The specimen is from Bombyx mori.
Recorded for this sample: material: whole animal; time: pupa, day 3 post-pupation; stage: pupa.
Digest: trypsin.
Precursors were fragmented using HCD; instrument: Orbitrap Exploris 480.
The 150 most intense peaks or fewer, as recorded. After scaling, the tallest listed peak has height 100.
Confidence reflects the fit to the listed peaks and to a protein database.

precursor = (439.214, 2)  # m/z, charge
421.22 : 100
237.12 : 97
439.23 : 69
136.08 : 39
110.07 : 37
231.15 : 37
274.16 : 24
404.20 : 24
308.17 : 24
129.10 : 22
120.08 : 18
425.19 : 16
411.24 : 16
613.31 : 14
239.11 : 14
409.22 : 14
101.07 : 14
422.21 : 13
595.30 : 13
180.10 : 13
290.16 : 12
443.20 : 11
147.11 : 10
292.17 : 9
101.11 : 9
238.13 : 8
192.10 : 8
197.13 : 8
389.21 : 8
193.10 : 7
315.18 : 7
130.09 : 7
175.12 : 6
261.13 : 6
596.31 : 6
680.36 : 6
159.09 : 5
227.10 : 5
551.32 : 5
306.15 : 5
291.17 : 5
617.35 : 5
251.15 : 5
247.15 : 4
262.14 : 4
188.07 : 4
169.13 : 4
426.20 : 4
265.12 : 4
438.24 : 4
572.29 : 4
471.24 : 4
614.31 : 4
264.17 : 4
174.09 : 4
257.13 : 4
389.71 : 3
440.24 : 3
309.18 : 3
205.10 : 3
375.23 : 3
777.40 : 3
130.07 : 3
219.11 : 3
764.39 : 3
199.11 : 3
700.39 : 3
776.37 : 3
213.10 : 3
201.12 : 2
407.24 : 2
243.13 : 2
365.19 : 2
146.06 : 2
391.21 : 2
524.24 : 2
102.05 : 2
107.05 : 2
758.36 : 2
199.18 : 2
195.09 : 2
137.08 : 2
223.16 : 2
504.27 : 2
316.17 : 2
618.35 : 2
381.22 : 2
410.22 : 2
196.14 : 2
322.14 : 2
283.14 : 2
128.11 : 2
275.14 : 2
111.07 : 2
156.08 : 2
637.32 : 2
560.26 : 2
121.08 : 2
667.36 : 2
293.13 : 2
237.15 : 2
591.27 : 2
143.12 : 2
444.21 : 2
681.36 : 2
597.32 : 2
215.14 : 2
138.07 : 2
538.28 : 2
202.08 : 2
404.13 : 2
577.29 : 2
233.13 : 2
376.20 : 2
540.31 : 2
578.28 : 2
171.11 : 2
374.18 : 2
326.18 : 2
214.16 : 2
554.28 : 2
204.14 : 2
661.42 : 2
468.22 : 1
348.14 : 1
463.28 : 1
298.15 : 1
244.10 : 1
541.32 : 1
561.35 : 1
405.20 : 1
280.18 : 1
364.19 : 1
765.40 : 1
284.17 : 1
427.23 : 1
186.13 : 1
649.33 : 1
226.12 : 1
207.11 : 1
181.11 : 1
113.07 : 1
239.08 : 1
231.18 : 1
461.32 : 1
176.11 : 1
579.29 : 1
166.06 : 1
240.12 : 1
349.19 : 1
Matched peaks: 205.10 -> y1 +W, 306.15 -> y2 +T, 443.20 -> y3 +H, 613.31 -> y5 +GI, 776.37 -> y6 +Y, 265.12 -> b2 +TY, 322.14 -> b3 +G, 572.29 -> b5 +IH, 425.19 -> y3-18, 538.28 -> y4-18, 595.30 -> y5-18, 298.15 -> y5-18^2, 758.36 -> y6-18, 554.28 -> b5-18, 237.12 -> a2, 308.17 -> internal GIH, 409.22 -> internal GIHT, 471.24 -> internal YGIH, 110.07 -> immonium H, 136.08 -> immonium Y, 159.09 -> immonium W, 111.07 -> immonium H isotope, 137.08 -> immonium Y isotope, 238.13 -> a2 isotope, 309.18 -> internal GIH isotope, 410.22 -> internal GIHT isotope, 426.20 -> y3-18 isotope, 614.31 -> y5 isotope
First choice: TYGIHTW (confidence 98%)
Modifications: none
Formula: C42H56N10O11
Theoretical neutral mass: 876.4130 Da
Explained intensity: 32%
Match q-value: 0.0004
From protein: Putative cuticle protein (BmorCPH16, C0H6H2)
Likely also present: LM(ox)IELDK (2+, m/z 439.24): 147.11 -> y1, 261.13 -> b2, 262.14 -> y2, 375.23 -> y3, 504.27 -> y4, 617.35 -> y5, 764.39 -> y6